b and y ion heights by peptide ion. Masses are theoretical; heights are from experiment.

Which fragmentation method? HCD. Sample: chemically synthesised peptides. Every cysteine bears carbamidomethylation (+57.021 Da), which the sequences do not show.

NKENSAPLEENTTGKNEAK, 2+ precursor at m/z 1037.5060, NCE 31
218.15[7] (y2)
243.15[17] (b2)
347.19[3] (y3)
372.19[21] (b3)
461.24[16] (y4)
486.23[4] (b4)
573.26[7] (b5)
589.33[3] (y5)
644.30[33] (b6)
646.35[13] (y6)
715.86[8] (y13²⁺)
747.40[10] (y7)
848.45[6] (y8)
854.44[5] (b8)
916.44[8] (y17²⁺)
928.93[4] (b17²⁺)
962.49[14] (y9)
964.45[6] (b18²⁺)
980.48[7] (y18²⁺)
983.48[5] (b9)
1091.53[14] (y10)
1112.52[6] (b10)
1220.58[10] (y11)
1333.66[4] (y12)
1430.71[100] (y13)
1485.68[4] (b14)
1501.75[18] (y14)
1588.78[12] (y15)
1702.82[11] (y16)
1831.87[7] (y17)

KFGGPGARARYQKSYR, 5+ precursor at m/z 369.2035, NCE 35
175.12[25] (y1)
213.11[1] (y3²⁺)
276.17[2] (b2)
277.16[1] (y4²⁺)
333.19[3] (b3)
338.18[15] (y2)
390.21[2] (b4)
409.90[1] (y9³⁺)
422.72[1] (y6²⁺)
425.21[21] (y3)
430.57[1] (b12³⁺)
433.57[2] (y10³⁺)
452.58[37] (y11³⁺)
484.93[28] (y12³⁺)
487.27[1] (b5)
500.77[1] (y7²⁺)
503.94[20] (y13³⁺)
522.95[100] (y14³⁺)
536.29[7] (y8²⁺)
553.31[5] (y4)
615.32[1] (b7)
645.35[2] (b12²⁺)
678.37[1] (y11²⁺)
681.37[2] (y5)
726.89[1] (y12²⁺)
755.41[1] (y13²⁺)
844.43[2] (y6)

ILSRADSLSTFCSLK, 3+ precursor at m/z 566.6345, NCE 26
147.11[5] (y1)
227.18[15] (b2)
260.20[2] (y2)
327.67[5] (y5²⁺)
328.69[1] (b6²⁺)
347.23[4] (y3)
372.21[8] (b7²⁺)
378.19[9] (y6²⁺)
421.71[8] (y7²⁺)
428.75[4] (b8²⁺)
470.31[1] (b4)
472.26[5] (b9²⁺)
478.25[1] (y8²⁺)
507.26[13] (y4)
522.79[1] (b10²⁺)
654.33[32] (y5)
656.37[5] (b6)
692.85[2] (y12²⁺)
736.36[100] (y13²⁺)
743.40[53] (b7)
755.38[33] (y6)
792.91[47] (y14²⁺)
842.41[64] (y7)
856.49[25] (b8)
943.52[5] (b9)
955.49[1] (y8)
1042.52[1] (y9)
1044.57[2] (b10)
1191.64[1] (b11)
1438.70[1] (b13)

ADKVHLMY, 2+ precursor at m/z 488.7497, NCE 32
182.08[100] (y1)
187.07[17] (b2)
276.15[17] (b5²⁺)
313.12[31] (y2)
315.17[5] (b3)
332.69[29] (b6²⁺)
395.72[8] (y6²⁺)
398.21[8] (b7²⁺)
414.23[10] (b4)
453.23[8] (y7²⁺)
551.29[83] (b5)
563.26[14] (y4)
662.33[9] (y5)
664.38[58] (b6)
790.43[13] (y6)
795.42[13] (b7)
905.45[6] (y7)

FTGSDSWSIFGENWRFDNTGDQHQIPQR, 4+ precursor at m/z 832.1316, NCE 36
175.12[51] (y1)
249.12[32] (b2)
303.18[5] (y2)
389.72[11] (y6²⁺)
400.23[100] (y3)
513.31[31] (y4)
641.37[46] (y5)
733.34[7] (y18³⁺)
778.43[23] (y6)
782.37[8] (y19³⁺)
856.42[9] (y14²⁺)
906.49[46] (y7)
949.46[9] (y15²⁺)
1006.48[17] (y16²⁺)
1026.47[5] (y26³⁺)
1071.00[6] (y17²⁺)
1078.54[9] (y9)
1099.51[34] (y18²⁺)
1173.04[49] (y19²⁺)
1179.59[7] (y10)
1229.59[13] (y20²⁺)
1273.10[23] (y21²⁺)
1293.63[19] (y11)
1366.14[5] (y22²⁺)
1555.72[6] (y13)
1770.79[4] (b15)

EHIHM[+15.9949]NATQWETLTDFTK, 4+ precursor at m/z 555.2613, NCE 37
147.11[53] (y1)
173.09[8] (b4³⁺)
248.16[45] (y2)
259.13[4] (b4²⁺)
267.11[31] (b2)
332.65[5] (b5²⁺)
380.19[19] (b3)
389.67[25] (b6²⁺)
395.23[45] (y3)
425.19[35] (b7²⁺)
465.20[7] (b11³⁺)
475.71[22] (b8²⁺)
510.26[34] (y4)
517.25[15] (b4)
539.74[17] (b9²⁺)
611.30[100] (y5)
664.29[4] (b5)
724.39[41] (y6)
778.33[6] (b6)
825.44[73] (y7)
849.37[18] (b7)
851.39[5] (y14²⁺)
950.41[6] (b8)
954.48[10] (y8)
1078.47[12] (b9)

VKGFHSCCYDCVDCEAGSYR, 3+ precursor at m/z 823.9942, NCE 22
175.12[6] (y1)
228.17[7] (b2)
338.18[10] (y2)
479.19[12] (y8²⁺)
482.24[38] (y4)
488.71[6] (b8²⁺)
553.27[32] (y5)
569.32[17] (b5)
570.24[17] (b9²⁺)
608.74[14] (y10²⁺)
627.76[43] (b10²⁺)
656.35[10] (b6)
682.32[25] (y6)
707.77[46] (b11²⁺)
757.30[95] (b12²⁺)
814.82[94] (b13²⁺)
816.38[6] (b7)
827.80[6] (y13²⁺)
842.35[45] (y7)
894.83[20] (b14²⁺)
907.82[9] (y14²⁺)
951.33[15] (y15²⁺)
957.37[100] (y8)
959.35[38] (b15²⁺)
994.87[39] (b16²⁺)
1019.86[8] (y16²⁺)
1056.44[26] (y9)
1066.90[9] (b18²⁺)
1121.91[34] (y18²⁺)
1139.48[8] (b9)
1148.43[10] (b19²⁺)
1216.47[16] (y10)

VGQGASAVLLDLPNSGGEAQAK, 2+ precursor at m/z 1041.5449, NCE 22
218.15[10] (y2)
346.21[5] (y3)
417.25[10] (y4)
571.28[13] (b7)
670.35[36] (b8)
747.36[8] (y8)
783.44[28] (b9)
896.52[29] (b10)
958.46[100] (y10)
963.50[8] (y20²⁺)
992.01[6] (y21²⁺)
1011.55[24] (b11)
1071.54[30] (y11)
1124.63[35] (b12)
1186.57[50] (y12)
1299.65[38] (y13)
1412.74[40] (y14)
1511.81[8] (y15)

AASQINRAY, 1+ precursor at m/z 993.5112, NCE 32
143.08[21] (b2)
358.17[61] (b4)
409.22[21] (y3)
471.26[32] (b5)
741.40[100] (b7)
812.44[43] (b8)

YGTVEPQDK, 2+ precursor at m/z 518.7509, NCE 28
147.11[6] (y1)
221.09[43] (b2)
244.13[1] (y4²⁺)
262.14[9] (y2)
308.65[1] (y5²⁺)
322.14[30] (b3)
358.18[7] (y6²⁺)
390.20[3] (y3)
408.71[16] (y7²⁺)
421.21[4] (b4)
437.22[2] (y8²⁺)
487.25[100] (y4)
550.25[6] (b5)
616.29[72] (y5)
715.36[47] (y6)
775.36[1] (b7)
816.41[35] (y7)
873.43[49] (y8)
890.39[1] (b8)

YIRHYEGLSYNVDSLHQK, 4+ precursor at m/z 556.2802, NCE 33
147.11[15] (y1)
206.62[2] (y3²⁺)
217.13[2] (b3²⁺)
263.16[2] (y4²⁺)
275.17[12] (y2)
277.15[3] (b2)
285.66[2] (b4²⁺)
306.68[9] (y5²⁺)
364.19[6] (y6²⁺)
367.19[6] (b5²⁺)
373.86[2] (b9³⁺)
412.23[41] (y3)
413.72[2] (y7²⁺)
431.71[23] (b6²⁺)
433.26[8] (b3)
460.22[38] (b7²⁺)
516.77[50] (b8²⁺)
525.31[9] (y4)
552.28[27] (y9²⁺)
560.28[100] (b9²⁺)
570.31[28] (b4)
612.35[38] (y5)
641.81[16] (b10²⁺)
698.84[55] (b11²⁺)
727.37[79] (y6)
733.38[11] (b5)
748.37[7] (b12²⁺)
805.88[5] (b13²⁺)
826.44[20] (y7)
862.42[10] (b6)
919.44[15] (b7)
940.48[9] (y8)
974.47[3] (b16²⁺)
1032.53[13] (b8)
1103.55[3] (y9)
1119.56[11] (b9)

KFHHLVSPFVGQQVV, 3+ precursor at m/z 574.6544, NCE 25
118.09[17] (y1)
217.15[18] (y2)
332.19[2] (b5²⁺)
345.21[1] (y3)
381.72[4] (b6²⁺)
425.24[2] (b7²⁺)
547.30[23] (b9²⁺)
550.29[2] (b4)
596.83[54] (b10²⁺)
625.35[16] (b11²⁺)
655.37[2] (y12²⁺)
663.37[1] (b5)
689.37[37] (b12²⁺)
753.40[100] (b13²⁺)
762.44[5] (b6)
802.94[20] (b14²⁺)
849.47[2] (b7)
1093.59[1] (b9)
1192.66[1] (b10)

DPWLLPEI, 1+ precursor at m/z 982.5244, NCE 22
358.20[15] (y3)
399.17[11] (b3)
471.28[12] (y4)
512.25[42] (b4)
584.37[2] (y5)
625.33[100] (b5)
770.44[2] (y6)